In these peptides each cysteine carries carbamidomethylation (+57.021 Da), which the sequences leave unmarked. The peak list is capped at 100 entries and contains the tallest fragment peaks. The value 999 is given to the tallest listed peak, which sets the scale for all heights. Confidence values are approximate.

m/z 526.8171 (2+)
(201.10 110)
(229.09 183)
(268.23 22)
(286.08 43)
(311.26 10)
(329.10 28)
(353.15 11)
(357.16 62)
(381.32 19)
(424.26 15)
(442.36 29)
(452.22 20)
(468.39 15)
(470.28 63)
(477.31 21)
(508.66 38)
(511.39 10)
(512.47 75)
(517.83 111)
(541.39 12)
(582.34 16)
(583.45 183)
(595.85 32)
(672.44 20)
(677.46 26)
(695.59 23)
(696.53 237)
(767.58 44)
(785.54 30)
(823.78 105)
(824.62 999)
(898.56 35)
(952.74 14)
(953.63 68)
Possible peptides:
1. VEGALAMILK[Label:13C(6)15N(2)], 99%
PTMs: a heavy SILAC label on K10 | Chemical formula: C41[13C]6H85N9[15N]2O13S | Calculated monoisotopic mass: 1051.6191 Da | Precursor error: +0.5 ppm | Matched intensity: 86% | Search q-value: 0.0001 | Source protein: Formate--tetrahydrofolate ligase (fhs, A6QHR5) | Location: 240-249 | Neutral mass: 1051.620 Da | Order not shown by the fragments: none
Explained peaks: 824.62: y8, 696.53: y6, 229.09: b2, 583.45: y5, 517.83: prec-18^2+, 201.10: a2, 512.47: y4, 953.63: y9, 470.28: b5, 357.16: b4, 767.58: y7, 286.08: b3, 898.56: b9, 785.54: b8, 442.36: a5, 477.31: y9^2+, 672.44: b7, 381.32: y3, 541.39: b6

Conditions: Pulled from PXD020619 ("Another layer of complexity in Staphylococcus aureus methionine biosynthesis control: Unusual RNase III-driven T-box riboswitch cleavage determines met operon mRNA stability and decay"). Biological source: Staphylococcus aureus subsp. aureus str. Newman. Enzyme used for proteolysis: trypsin. For these spectra the fragmentation method was CID. Fragment tolerance: 0.5 m/z.